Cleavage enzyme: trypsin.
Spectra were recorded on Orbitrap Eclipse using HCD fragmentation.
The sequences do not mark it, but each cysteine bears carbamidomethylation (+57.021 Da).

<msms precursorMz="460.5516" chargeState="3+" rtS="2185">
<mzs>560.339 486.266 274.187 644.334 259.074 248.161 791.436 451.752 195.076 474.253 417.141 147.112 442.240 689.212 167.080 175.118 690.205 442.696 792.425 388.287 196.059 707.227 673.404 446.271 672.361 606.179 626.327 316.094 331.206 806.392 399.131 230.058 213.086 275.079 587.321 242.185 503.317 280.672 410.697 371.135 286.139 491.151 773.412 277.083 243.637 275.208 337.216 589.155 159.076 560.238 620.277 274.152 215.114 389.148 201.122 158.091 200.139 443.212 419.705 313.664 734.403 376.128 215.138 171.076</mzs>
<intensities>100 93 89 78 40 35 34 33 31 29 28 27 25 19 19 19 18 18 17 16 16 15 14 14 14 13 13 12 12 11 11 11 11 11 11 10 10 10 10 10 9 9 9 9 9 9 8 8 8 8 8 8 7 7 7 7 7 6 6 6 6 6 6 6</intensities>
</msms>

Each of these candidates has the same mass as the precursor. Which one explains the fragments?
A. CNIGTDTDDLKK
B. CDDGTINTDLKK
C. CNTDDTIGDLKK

The answer is C. The matched b and y ions number 5 for A, 4 for B and 12 for C.

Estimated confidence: 99%
Peak assignments: y5 (560.34), y1 (147.11), b6-H2O (689.21), b6-NH3 (690.21), y3 (388.29), b6 (707.23), b5 (606.18), b2 (275.08), y4 (503.32), y5^2 (280.67), internal IGD (286.14), b4 (491.15), y2 (275.21), y6^2 (337.22), b5-NH3 (589.16), b3 (376.13)